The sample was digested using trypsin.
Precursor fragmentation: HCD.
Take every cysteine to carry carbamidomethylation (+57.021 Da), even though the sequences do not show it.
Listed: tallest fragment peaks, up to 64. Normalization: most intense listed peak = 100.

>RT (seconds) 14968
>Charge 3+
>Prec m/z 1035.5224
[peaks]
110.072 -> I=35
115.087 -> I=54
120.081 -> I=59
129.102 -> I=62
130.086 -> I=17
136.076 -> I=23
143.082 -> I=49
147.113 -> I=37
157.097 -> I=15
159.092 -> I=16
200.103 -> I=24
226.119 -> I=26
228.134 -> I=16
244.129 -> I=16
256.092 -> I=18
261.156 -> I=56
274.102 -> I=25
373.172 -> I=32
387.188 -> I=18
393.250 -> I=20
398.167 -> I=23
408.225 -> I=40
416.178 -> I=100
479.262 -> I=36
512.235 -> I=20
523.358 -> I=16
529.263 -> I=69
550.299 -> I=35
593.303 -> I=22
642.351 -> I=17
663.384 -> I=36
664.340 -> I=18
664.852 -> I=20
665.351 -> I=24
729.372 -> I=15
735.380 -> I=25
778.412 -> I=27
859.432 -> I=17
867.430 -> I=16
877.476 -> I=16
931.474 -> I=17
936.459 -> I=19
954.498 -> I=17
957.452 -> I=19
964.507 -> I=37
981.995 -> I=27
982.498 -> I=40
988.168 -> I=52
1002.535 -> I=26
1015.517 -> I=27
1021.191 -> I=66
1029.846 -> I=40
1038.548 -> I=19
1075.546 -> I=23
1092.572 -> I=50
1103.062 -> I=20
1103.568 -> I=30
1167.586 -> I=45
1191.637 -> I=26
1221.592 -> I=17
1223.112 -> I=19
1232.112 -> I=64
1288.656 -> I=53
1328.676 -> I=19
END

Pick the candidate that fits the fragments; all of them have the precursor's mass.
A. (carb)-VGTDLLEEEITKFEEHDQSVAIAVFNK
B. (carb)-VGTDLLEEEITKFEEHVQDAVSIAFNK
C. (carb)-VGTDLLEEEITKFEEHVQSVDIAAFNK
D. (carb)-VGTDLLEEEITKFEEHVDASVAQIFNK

The peptide is (carb)-VGTDLLEEEITKFEEHVQSVDIAAFNK (C).

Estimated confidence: very high
Fragment ions: 110.072 (imm(H)); 115.087 (a1); 120.081 (imm(F)); 129.102 (y1-18); 130.086 (y1-17); 143.082 (b1); 147.113 (y1); 200.103 (b2); 228.134 (internal VQ); 244.129 (y2-17); 256.092 (internal GTD-18); 261.156 (y2); 274.102 (internal GTD); 387.188 (internal GTDL); 398.167 (b4-18); 408.225 (y3); 416.178 (b4); 479.262 (y4); 529.263 (b5); 550.299 (y5); 642.351 (b6); 663.384 (y6); 664.852 (y12^2); 665.351 (y12^2 iso1); 729.372 (y13^2); 778.412 (y7); 867.430 (y15^2); 877.476 (y8); 931.474 (y16^2); 957.452 (b16^2); 964.507 (y9); 981.995 (y17^2); 982.498 (y17^2 iso1); 988.168 (y26^3); 1029.846 (precursor-17^3); 1038.548 (y18^2); 1075.546 (y10-17); 1092.572 (y10); 1103.062 (y19^2); 1103.568 (y19^2 iso1); 1167.586 (y20^2); 1191.637 (y11); 1221.592 (b21^2); 1223.112 (y21-18^2); 1232.112 (y21^2); 1288.656 (y22^2)